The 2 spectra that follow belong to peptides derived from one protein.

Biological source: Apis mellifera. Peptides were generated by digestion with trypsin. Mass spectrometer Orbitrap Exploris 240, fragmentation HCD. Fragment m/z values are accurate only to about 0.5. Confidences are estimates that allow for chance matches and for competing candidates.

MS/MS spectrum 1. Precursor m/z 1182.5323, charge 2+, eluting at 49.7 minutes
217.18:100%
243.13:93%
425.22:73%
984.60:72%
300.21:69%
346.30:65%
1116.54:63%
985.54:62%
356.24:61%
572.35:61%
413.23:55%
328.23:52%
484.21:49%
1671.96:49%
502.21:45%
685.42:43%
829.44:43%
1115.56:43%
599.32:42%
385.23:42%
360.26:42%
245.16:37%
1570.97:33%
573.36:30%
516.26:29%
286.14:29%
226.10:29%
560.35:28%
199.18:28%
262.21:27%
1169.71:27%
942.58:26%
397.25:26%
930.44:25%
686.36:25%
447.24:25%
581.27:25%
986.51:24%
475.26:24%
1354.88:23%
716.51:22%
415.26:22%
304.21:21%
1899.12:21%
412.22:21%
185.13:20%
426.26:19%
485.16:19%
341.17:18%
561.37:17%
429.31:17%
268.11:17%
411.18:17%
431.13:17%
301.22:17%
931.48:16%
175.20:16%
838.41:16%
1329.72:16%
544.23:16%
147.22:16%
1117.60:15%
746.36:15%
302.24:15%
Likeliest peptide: (-17.03)-QSSESPFTTSTIMPSDIFYDK
Certainty: 0.99
Fragment matches:
  147.22 y1
  262.21 y2
  425.22 y3
  572.35 y4
  685.42 y5
  984.60 y8
  1115.56 y9
  1329.72 y11
  199.18 b2
  286.14 b3
  415.26 b4
  502.21 b5
  599.32 b6
  746.36 b7
  245.16 y2-17
  268.11 b3-18
  397.25 b4-18
  484.21 b5-18
  581.27 b6-18
  829.44 b8-18
  930.44 b9-18
  426.26 y3 isotope
  573.36 y4 isotope
  686.36 y5 isotope

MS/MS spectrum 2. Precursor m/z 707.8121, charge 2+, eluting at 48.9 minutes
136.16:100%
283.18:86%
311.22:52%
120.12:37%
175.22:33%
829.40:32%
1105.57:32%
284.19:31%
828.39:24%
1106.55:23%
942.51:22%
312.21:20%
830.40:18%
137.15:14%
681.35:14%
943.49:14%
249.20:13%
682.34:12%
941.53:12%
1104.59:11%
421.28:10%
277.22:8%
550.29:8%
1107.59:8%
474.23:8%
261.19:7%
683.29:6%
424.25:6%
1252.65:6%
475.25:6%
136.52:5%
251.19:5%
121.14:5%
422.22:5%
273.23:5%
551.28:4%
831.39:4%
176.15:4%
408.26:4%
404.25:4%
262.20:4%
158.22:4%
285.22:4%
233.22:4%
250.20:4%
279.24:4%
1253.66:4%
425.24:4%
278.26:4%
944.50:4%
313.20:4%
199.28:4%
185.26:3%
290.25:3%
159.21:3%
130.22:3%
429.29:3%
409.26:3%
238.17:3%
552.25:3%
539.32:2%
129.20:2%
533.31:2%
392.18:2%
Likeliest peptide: YFYLFMEMDR
Certainty: 0.99
Fragment matches:
  175.22 y1
  290.25 y2
  421.28 y3
  550.29 y4
  681.35 y5
  828.39 y6
  941.53 y7
  1104.59 y8
  311.22 b2
  474.23 b3
  158.22 y1-17
  273.23 y2-17
  404.25 y3-17
  533.31 y4-17
  283.18 a2
  120.12 imm(F)

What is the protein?
Hexamerin 70c (Hex70c, A0A8U1C2Y4).

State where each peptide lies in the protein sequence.
YFYLFMEMDR (538-547), QSSESPFTTSTIMPSDIFYDK (562-582).

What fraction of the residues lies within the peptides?
31 of 686 residues, which is 5%.